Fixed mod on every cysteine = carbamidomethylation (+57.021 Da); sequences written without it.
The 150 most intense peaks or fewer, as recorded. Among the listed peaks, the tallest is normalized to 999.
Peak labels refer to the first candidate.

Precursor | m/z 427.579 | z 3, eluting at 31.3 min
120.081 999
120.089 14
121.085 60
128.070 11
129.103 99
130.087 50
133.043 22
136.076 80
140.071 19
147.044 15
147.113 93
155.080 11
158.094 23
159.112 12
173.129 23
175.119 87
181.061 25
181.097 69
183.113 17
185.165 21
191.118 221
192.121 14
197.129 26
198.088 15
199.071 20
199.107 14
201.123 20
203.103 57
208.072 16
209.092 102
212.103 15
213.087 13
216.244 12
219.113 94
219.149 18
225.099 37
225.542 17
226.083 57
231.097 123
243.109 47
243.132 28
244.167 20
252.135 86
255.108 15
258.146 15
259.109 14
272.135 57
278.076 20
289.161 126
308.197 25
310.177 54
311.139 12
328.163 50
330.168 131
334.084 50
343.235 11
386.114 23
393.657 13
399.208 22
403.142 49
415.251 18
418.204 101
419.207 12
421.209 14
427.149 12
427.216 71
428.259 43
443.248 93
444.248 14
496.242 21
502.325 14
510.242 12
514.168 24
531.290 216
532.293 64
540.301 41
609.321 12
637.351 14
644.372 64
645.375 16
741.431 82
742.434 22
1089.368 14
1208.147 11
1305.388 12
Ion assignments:
ion	m/z
y1-NH3	158.094
y1	175.119
a2	203.103
b2-H2O	213.087
b2	231.097
y2-NH3	272.135
y2	289.161
internal IPP	308.197
b3	330.168
a4	415.251
y3	418.204
y3 iso1	419.207
b4	443.248
b4 iso1	444.248
y4	531.290
y4 iso1	532.293
b5	540.301
b6	637.351
y5	644.372
y5 iso1	645.375
y6	741.431
y6 iso1	742.434
Likeliest peptide: TEVIPPLIENR 99%
Elemental formula: C57H97N15O18 | Monoisotopic mass: 1279.7136 Da | Intensity explained: 31% | Backbone bonds with an ion: 9 of 10 | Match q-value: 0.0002 | Protein match: Apolipoprotein B-100 (APOB, P04114) | Taxon: Homo sapiens | Order not shown by the fragments: T1-E2

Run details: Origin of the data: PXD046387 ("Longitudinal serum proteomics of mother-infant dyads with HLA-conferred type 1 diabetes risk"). The sample under study is from Homo sapiens. Experimental condition: material: serum; clinical group: HLA-conferred type 1 diabetes risk. Proteolysis: trypsin. Data were collected with HCD fragmentation on Q Exactive HF.